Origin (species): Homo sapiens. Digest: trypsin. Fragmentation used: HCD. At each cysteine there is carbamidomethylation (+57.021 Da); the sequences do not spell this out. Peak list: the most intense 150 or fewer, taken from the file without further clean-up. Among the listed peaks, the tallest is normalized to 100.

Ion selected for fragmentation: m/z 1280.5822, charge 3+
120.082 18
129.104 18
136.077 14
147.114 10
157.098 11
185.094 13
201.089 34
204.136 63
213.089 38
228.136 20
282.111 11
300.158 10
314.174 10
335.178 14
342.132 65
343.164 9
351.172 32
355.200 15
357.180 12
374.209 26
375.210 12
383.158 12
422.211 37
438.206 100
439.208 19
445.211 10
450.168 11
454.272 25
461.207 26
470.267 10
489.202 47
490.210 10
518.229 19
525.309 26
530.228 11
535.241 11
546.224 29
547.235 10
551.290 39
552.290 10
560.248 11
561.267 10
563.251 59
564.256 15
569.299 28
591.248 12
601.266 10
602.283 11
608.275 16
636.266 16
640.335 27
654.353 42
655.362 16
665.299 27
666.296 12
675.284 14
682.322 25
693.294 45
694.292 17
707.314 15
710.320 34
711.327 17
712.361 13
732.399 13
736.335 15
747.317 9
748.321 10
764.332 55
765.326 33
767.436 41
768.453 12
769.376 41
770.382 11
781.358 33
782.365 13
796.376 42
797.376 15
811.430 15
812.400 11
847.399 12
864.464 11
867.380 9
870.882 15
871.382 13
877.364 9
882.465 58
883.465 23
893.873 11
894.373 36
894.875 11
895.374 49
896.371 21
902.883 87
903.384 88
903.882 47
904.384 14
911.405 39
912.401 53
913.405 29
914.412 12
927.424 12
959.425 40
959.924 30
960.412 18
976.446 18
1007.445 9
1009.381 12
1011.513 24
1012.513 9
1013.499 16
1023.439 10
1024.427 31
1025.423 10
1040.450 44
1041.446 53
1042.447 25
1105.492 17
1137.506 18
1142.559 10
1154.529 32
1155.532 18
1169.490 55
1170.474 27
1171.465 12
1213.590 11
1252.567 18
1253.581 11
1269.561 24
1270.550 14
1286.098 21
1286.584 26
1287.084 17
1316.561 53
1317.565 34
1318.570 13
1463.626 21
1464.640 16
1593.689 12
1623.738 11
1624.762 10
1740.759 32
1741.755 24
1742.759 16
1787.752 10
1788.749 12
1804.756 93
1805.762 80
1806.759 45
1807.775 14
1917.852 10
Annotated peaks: y1+ at 147.114 | y2+ at 204.136 | y3+ at 351.172 | y4+ at 438.206 | y5+ at 551.290 | y7+ at 796.376 | y8+ at 911.405 | y9+ at 1040.450 | y10+ at 1169.490 | y11+ at 1316.561 | y12+ at 1463.626 | y15+ at 1804.756 | y15++ at 902.883 | y16+ at 1917.852 | y16++ at 959.425 | y20++ at 1137.506 | y23++ at 1286.098 | b4+ at 450.168 | b5+ at 563.251 | b6+ at 710.320 | b7+ at 781.358 | b8+ at 912.401 | b9+ at 1041.446 | b10+ at 1154.529 | b11+ at 1269.561 | b15+ at 1623.738 | y1-H2O+ at 129.104 | y4-CH4SO+ at 374.209 | y6-NH3+ at 665.299 | y9-CH4SO+ at 976.446 | y10-CH4SO+ at 1105.492 | y11-CH4SO+ at 1252.567 | y15-CH4SO+ at 1740.759 | y15-CH4SO++ at 870.882 | y15-H2O++ at 893.873 | y16-CH4SO++ at 927.424 | b5-NH3+ at 546.224 | b6-NH3+ at 693.294 | b7-NH3+ at 764.332 | b8-NH3+ at 895.374 | b9-H2O+ at 1023.439 | b9-NH3+ at 1024.427 | a6+ at 682.322 | internal GV at 157.098 | internal PS at 185.094 | internal AE at 201.089 | internal DP at 213.089 | internal NL at 228.136 | internal VAE at 300.158 | internal AEL at 314.174 | internal PDE at 342.132 | internal DNL at 343.164 | internal PSLG at 355.200 | internal GVAE at 357.180 | internal PSLGV at 454.272 | internal MEID at 489.202 | internal PSLGVA at 525.309 | imm. F at 120.082 | imm. Y at 136.077 | y4-CH4SO+ iso1 at 375.210 | y4+ iso1 at 439.208 | internal MEID iso1 at 490.210 | y5+ iso1 at 552.290 | b5+ iso1 at 564.256 | b6-NH3+ iso1 at 694.292 | b6+ iso1 at 711.327 | b7+ iso1 at 782.365 | y7+ iso1 at 797.376 | y15-CH4SO++ iso1 at 871.382 | b8-NH3+ iso1 at 896.371 | y15++ iso1 at 903.384 | y15++ iso2 at 903.882 | y15++ iso3 at 904.384 | b8+ iso1 at 913.405 | b8+ iso2 at 914.412 | y16++ iso1 at 959.924 | b9-NH3+ iso1 at 1025.423 | b9+ iso1 at 1042.447 | b10+ iso1 at 1155.532 | y11-CH4SO+ iso1 at 1253.581 | y11+ iso1 at 1317.565 | y11+ iso2 at 1318.570 | y12+ iso1 at 1464.640 | y15-CH4SO+ iso1 at 1741.755 | y15-CH4SO+ iso2 at 1742.759 | y15+ iso1 at 1805.762 | y15+ iso2 at 1806.759 | y15+ iso3 at 1807.775
Rank 1: GYDNLFAMEIDPSLGVAELPDEFFEEDNMLSM[+15.9949]GK
Match probability: 98%
Mods: oxidation on M32
Chemical formula: C169H251N37O59S3
Intensity explained: 71%
Source protein: ATPase GET3 (GET3, O43681)
Position in protein: 96-129
Taxon: Homo sapiens
Observed mass: 3838.725 Da
Order not fixed by the main ion series: G1-N4, P12-L14, V16-E18, P20-E22, N28-M29